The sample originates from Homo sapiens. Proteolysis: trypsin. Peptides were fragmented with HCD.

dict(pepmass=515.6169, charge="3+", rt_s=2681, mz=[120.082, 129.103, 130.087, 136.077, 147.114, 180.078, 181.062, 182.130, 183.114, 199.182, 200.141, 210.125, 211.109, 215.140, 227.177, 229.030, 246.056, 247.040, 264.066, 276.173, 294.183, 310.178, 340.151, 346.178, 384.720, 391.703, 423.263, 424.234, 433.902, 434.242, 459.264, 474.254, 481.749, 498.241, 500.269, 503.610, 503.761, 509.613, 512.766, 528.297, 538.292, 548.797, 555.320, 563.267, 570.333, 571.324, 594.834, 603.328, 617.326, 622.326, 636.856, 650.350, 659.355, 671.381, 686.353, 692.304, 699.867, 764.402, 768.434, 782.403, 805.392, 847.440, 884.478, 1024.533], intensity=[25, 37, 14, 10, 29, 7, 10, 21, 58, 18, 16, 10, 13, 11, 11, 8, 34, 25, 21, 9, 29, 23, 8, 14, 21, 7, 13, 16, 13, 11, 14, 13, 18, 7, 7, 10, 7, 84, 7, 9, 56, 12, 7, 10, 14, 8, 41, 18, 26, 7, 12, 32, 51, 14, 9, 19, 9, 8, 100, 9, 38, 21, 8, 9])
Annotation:
  147.114 y1
  294.183 y2
  528.297 y4
  424.234 y6^2
  481.749 y7^2
  538.292 y8^2
  594.834 y9^2
  659.355 y10^2
  699.867 b11^2
  129.103 y1-H2O
  130.087 y1-NH3
  276.173 y2-H2O
  650.350 y10-H2O^2
  210.125 b2-H2O
  211.109 b2-NH3
  340.151 b3-NH3
  500.269 b8-H2O^2
  548.797 b9-H2O^2
  617.326 b10-H2O^2
  200.141 a2
  509.613 parent-H2O^3
  199.182 int. IL-CO
  227.177 int. IL
  120.082 imm. F
  136.077 imm. Y
Peptide: QVEILN(+0.98)RYPHFK (very high)
PTMs: deamidation on N6; Error: +9.2 ppm; Source protein: Epoxide hydrolase 1 (EPHX1, P07099); Protein positions: 106-117; Taxon: Homo sapiens; Measured neutral mass: 1543.829 Da; Order taken from the database: Q1-V2, R7-Y8, P9-H10